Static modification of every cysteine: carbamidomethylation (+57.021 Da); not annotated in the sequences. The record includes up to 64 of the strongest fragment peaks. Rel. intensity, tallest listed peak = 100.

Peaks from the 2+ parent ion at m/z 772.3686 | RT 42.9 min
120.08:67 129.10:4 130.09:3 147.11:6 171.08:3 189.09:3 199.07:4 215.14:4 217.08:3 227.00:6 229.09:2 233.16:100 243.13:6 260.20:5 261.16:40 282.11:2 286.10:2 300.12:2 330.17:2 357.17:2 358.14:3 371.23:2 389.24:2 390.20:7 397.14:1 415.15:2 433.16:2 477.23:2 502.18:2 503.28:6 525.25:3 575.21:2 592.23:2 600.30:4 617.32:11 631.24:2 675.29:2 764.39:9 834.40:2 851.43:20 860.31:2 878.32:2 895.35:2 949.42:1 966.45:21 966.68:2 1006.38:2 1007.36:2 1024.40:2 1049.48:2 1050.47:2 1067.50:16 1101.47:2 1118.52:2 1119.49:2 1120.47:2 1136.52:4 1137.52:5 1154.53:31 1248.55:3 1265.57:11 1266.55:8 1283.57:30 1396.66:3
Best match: FLESTDSFNNELK
Match confidence: very high
PTMs: none | Chemical formula: C68H102N16O25 | Calculated mass: 1542.7202 Da | Error: +1.6 ppm | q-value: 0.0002 | Protein match: SWI/SNF-related matrix-associated actin-dependent regulator of chromatin subfamily E member 1 (SMARCE1, Q969G3) | Position in protein: 259-271 | Taxon: Homo sapiens
Ions assigned:
ion	m/z
a2	233.16
Imm-F	120.08
b2	261.16
y10	1154.53
y11	1283.57
y8	966.45
y7	851.43
y9	1067.50
y5	617.32
y11-H2O	1265.57
y6	764.39
b3	390.20
y4	503.28
y1	147.11
int. LE	243.13
y2	260.20
y10-H2O+i	1137.52
y1-H2O	129.10
int. LE-CO	215.14
int. ES-H2O	199.07
y5-NH3	600.30
y10-H2O	1136.52
y12	1396.66
y1-NH3	130.09
int. NNE	358.14
int. ST	189.09
int. ES	217.08
int. ST-H2O	171.08
y9-H2O(2+)	525.25
y3	389.24
y3-H2O	371.23
y7-NH3	834.40
b4	477.23
y9-NH3	1050.47
int. NN	229.09
int. ESTD	433.16
int. LES	330.17
int. NEL	357.17
b6-H2O	675.29
y9-H2O	1049.48
y8-NH3	949.42

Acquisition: This one is from Homo sapiens. The enzyme used for digestion was trypsin. Run on Orbitrap Exploris 480, fragmented with HCD.